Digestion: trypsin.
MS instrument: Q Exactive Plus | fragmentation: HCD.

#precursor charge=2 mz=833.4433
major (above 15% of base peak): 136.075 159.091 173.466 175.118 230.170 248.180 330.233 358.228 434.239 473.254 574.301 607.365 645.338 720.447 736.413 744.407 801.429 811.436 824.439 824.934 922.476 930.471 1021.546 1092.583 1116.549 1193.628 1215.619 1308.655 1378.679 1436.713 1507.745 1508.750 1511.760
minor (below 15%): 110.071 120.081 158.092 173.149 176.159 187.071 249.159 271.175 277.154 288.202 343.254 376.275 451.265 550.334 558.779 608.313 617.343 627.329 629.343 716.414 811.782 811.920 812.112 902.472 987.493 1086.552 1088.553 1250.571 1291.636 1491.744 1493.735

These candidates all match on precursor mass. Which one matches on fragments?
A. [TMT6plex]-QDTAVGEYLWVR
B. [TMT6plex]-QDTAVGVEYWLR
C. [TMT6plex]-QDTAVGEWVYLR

The peptide is [TMT6plex]-QDTAVGEWVYLR (C).

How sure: secure
Peaks accounted for: 175.118 -> y1, 288.202 -> y2, 451.265 -> y3, 550.334 -> y4, 736.413 -> y5, 922.476 -> y7, 1021.546 -> y8, 1092.583 -> y9, 1193.628 -> y10, 1308.655 -> y11, 358.228 -> b1, 473.254 -> b2, 574.301 -> b3, 645.338 -> b4, 744.407 -> b5, 801.429 -> b6, 930.471 -> b7, 1116.549 -> b8, 1215.619 -> b9, 1378.679 -> b10, 158.092 -> y1-17, 271.175 -> y2-17, 434.239 -> y3-17, 1291.636 -> y11-17, 627.329 -> b4-18, 330.233 -> a1, 617.343 -> a4, 716.414 -> a5, 902.472 -> a7, 1088.553 -> a8, 824.439 -> p-18(2+), 824.934 -> p-17(2+), 187.071 -> int GE, 249.159 -> int YL-28, 277.154 -> int YL, 136.075 -> imm Y, 159.091 -> imm W, 230.170 -> tag ion